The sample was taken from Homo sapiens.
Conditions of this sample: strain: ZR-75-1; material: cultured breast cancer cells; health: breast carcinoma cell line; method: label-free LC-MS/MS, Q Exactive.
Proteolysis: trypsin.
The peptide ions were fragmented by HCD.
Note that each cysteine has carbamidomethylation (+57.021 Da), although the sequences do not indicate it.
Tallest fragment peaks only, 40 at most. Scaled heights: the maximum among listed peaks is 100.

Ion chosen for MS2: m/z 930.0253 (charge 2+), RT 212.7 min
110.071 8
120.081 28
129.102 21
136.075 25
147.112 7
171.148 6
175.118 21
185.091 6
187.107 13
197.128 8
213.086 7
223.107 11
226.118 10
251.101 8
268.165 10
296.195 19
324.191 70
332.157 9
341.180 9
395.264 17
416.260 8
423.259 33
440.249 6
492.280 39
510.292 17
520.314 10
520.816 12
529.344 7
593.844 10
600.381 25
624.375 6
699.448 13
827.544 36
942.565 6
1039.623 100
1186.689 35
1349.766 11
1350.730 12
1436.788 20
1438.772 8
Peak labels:
120.081 → Imm-F
136.075 → Imm-Y
175.118 → y1
185.091 → internal-PD-CO
187.107 → internal-VS
197.128 → a2
213.086 → internal-PD
223.107 → internal-SY-CO
251.101 → internal-SY
296.195 → a3
324.191 → b3
341.180 → internal-PDK
395.264 → a4
416.260 → y3
423.259 → b4
440.249 → internal-PDKV
492.280 → b5-H2O
510.292 → b5
520.314 → y9 2+
520.816 → y9 2+ 13C
529.344 → y4
593.844 → y10 2+
600.381 → y5
699.448 → y6
827.544 → y7
942.565 → y8
1039.623 → y9
1186.689 → y10
1436.788 → y12
Call: [Gln->pyro-Glu]-QLVVSYFPDKVALLQR
Confidence: 99%
PTMs: cyclisation to pyroglutamate on the N-terminus
Precursor error: +0.4 ppm
Backbone bonds with an ion: 12 of 15
Protein's organism: Homo sapiens
Neutral mass: 1858.036 Da
Order taken from the database: Q1-V3, L14-Q15